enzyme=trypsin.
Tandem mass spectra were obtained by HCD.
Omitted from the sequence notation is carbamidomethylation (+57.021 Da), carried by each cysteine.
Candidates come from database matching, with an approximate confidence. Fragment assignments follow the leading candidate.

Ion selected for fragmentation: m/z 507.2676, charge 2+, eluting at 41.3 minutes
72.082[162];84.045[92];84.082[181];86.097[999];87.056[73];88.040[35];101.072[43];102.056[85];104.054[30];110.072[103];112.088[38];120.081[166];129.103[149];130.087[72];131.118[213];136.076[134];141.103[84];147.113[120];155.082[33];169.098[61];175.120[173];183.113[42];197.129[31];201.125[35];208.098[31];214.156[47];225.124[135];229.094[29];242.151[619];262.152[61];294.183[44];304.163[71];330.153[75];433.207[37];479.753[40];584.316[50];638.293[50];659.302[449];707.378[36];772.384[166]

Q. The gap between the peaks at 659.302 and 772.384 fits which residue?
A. Peak-to-peak difference 113.082; matches leucine or isoleucine (L/I), residue mass 113.084.

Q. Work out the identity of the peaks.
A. {"84.045": "E-H2O immonium", "86.097": "L/I immonium", "101.072": "Q immonium", "102.056": "E immonium", "112.088": "R-NH3 immonium", "175.120": "y1", "214.156": "a2", "225.124": "b2-NH3", "242.151": "b2", "304.163": "y2", "330.153": "y5^2+", "433.207": "y3", "659.302": "y5", "772.384": "y6"}

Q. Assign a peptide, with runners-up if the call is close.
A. LQIPEEER
Conf.: 0.99

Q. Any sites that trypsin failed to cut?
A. Zero.